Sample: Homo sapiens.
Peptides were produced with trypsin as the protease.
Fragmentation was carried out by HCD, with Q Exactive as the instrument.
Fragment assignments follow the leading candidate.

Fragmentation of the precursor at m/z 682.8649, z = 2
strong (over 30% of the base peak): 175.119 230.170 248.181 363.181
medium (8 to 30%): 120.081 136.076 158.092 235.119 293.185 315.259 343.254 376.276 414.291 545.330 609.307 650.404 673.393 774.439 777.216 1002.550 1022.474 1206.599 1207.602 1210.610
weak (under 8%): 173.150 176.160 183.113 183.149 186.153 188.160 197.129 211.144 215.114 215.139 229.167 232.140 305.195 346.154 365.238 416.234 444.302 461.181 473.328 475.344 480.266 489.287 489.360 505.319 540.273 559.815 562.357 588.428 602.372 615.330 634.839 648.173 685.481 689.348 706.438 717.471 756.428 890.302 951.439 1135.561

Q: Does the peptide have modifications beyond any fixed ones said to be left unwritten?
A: Yes, a TMT 6/10/11-plex tag on the N-terminus.

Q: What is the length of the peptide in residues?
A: 10 residues long.

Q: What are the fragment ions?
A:
* 175.12 = y1
* 232.14 = y2
* 363.18 = y3
* 951.44 = y8
* 1022.47 = y9
* 343.25 = b1
* 414.29 = b2
* 545.33 = b3
* 673.39 = b4
* 774.44 = b5
* 1002.55 = b7
* 158.09 = y1-NH3
* 215.11 = y2-NH3
* 346.15 = y3-NH3
* 461.18 = y4-NH3
* 756.43 = b5-H2O
* 315.26 = a1
* 197.13 = int. TL-H2O
* 215.14 = int. TL
* 230.17 = whole tag

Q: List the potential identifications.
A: (+229.16)-IAMQTLDMGR - firm

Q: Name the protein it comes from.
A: Short-chain specific acyl-CoA dehydrogenase, mitochondrial (ACADS, P16219), residues 263 to 272.

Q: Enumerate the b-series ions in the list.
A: b1, b2, b3, b4, b5 and b7.

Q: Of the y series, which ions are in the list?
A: y1, y2, y3, y8 and y9.

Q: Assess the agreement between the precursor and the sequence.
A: From the calculated m/z, 682.8650, an error of -0.2 ppm follows.